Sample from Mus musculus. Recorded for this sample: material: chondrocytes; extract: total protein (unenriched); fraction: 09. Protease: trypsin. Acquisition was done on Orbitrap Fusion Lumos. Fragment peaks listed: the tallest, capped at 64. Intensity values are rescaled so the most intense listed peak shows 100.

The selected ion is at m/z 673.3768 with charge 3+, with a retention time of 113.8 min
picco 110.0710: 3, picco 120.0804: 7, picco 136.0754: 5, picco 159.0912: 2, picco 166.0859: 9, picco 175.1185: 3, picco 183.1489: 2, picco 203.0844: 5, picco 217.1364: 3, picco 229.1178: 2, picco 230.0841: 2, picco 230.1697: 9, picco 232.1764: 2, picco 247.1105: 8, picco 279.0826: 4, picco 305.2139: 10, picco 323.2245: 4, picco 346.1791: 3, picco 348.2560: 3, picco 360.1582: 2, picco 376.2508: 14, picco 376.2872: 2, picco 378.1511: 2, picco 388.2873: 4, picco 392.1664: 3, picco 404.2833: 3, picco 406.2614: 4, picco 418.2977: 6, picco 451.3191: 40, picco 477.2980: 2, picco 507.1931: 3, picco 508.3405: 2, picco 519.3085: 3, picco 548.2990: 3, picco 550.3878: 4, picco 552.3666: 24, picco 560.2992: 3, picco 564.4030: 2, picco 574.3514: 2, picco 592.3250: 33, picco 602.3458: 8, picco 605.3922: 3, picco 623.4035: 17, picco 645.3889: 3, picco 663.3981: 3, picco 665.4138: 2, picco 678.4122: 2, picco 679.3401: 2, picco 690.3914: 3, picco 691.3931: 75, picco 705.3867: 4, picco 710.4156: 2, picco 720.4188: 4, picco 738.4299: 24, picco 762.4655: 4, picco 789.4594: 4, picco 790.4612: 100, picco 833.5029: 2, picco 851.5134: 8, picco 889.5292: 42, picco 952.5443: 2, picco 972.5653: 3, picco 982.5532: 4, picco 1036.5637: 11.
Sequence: [TMTpro]-TADVVVM[Oxidation]MLDATK[TMTpro], 99%
Mods: a TMTpro tag on the N-terminus, oxidation on M7 and a TMTpro tag on K13
Molecular formula: C75[13C]14H154N16[15N]4O27S2
Cleavages seen: 12 of 12
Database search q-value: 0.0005
Protein match: Developmentally-regulated GTP-binding protein 2 (Drg2, Q9QXB9)
Precursor neutral mass: 2017.109 Da
Order not shown by the fragments: none
What each peak is: 790.4612 is b5, 691.3931 is b4, 889.5292 is b6, 451.3191 is y1, 592.3250 is b3, 738.4299 is y4, 552.3666 is y2, 623.4035 is y3, 1036.5637 is b7, 305.2139 is whole tag, 851.5134 is y5, 247.1105 is int VM[Oxidation], 982.5532 is y6, 279.0826 is int M[Oxidation]M, 720.4188 is y4-H2O, 705.3867 is y10-NH3^2, 762.4655 is a5, 406.2614 is b1, 972.5653 is b7-CH4SO, 663.3981 is a4, 392.1664 is int M[Oxidation]ML, 507.1931 is int M[Oxidation]MLD, 346.1791 is int VVM[Oxidation], 605.3922 is y3-H2O, 477.2980 is b2, 833.5029 is y5-H2O, 378.1511 is int VM[Oxidation]M, 360.1582 is int MLD, 229.1178 is int LD